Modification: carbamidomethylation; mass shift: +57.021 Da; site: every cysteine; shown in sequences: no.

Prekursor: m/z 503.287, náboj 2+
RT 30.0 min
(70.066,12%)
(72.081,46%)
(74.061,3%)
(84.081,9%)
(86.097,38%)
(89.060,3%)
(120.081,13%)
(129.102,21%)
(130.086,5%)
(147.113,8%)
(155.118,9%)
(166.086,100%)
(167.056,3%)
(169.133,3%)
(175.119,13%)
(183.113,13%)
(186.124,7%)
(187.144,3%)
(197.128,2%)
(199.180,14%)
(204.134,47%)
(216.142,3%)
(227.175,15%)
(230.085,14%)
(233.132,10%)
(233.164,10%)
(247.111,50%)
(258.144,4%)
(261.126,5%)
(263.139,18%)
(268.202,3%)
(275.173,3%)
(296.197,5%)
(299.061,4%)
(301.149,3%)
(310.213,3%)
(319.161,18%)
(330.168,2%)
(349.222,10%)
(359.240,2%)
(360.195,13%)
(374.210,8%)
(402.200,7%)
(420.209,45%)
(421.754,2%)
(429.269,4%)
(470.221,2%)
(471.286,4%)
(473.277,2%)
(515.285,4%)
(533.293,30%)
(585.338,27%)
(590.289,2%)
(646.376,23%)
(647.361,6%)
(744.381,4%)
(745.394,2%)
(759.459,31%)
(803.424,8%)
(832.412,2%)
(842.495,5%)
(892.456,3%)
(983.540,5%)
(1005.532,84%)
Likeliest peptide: VM[Oxidation]ILITDGK
Assignment confidence: very strong
Runners-up: -
Chemical formula: C44H80N10O14S; Calculated mass: 1004.5576 Da; Cleavages seen: 7 of 8; Taxon: Mus musculus; Neutral mass: 1004.559 Da
Ion assignments:
- 147.113: y1
- 204.134: y2
- 319.161: y3
- 420.209: y4
- 533.293: y5
- 646.376: y6
- 759.459: y7
- 247.111: b2
- 360.195: b3
- 473.277: b4
- 129.102: y1-H2O
- 130.086: y1-NH3
- 186.124: y2-H2O
- 301.149: y3-H2O
- 402.200: y4-H2O
- 515.285: y5-H2O
- 258.144: y5-H2O(2+)
- 842.495: y8-CH4SO
- 183.113: b2-CH4SO
- 296.197: b3-CH4SO
- 471.286: p-CH4SO(2+)
- 199.180: int IL-CO
- 227.175: int IL
- 233.132: int M[Oxidation]I-CO
- 261.126: int M[Oxidation]I
- 330.168: int ITD
- 374.210: int M[Oxidation]IL
- 72.081: imm V
- 74.061: imm T
- 84.081: imm K-NH3
- 86.097: imm L/I

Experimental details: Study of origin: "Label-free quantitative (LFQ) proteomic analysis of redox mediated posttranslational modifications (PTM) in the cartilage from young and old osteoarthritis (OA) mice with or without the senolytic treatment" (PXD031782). The origin of the sample is Mus musculus. Experimental condition: strain: C57BL/6; material: knee joint cartilage; health: osteoarthritis (anterior cruciate ligament transection). Proteins were cut into peptides with trypsin. The instrument in this experiment was Q Exactive HF.